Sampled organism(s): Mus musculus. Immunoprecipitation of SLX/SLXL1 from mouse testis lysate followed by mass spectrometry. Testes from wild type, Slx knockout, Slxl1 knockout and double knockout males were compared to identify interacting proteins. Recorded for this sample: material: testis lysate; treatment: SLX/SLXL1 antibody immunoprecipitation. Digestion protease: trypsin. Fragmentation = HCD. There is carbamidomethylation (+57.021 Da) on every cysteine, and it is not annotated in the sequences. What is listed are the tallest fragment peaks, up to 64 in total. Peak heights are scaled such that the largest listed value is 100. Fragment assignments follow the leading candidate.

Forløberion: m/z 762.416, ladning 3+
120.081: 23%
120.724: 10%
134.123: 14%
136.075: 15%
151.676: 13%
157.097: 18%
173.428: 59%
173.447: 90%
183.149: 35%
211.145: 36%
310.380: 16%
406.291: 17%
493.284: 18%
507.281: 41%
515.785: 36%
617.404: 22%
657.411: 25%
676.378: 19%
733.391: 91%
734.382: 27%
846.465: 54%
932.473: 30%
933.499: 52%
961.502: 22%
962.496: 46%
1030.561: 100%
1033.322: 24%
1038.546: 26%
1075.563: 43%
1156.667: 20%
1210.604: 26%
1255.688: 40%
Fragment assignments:
183.149  a2
211.145  b2
507.281  b9(2+)
515.785  y10(2+)
657.411  b6
733.391  y7
846.465  y8
933.499  y9
1030.561  y10
1255.688  b11
Plausible peptides: {"LPLPVHPQMLEPSLGTTALDR": "90%"}
Matched intensity: 46%
Cleavages seen: 7 of 20
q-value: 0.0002
From protein: Ninein-like protein (Ninl, Q6ZQ12)
Protein positions: 979-999
Species: Mus musculus
Observed mass: 2284.226 Da
Order not fixed by the main ion series: L1-P2, L3-H6, P7-M9, L10-E11, G15-R21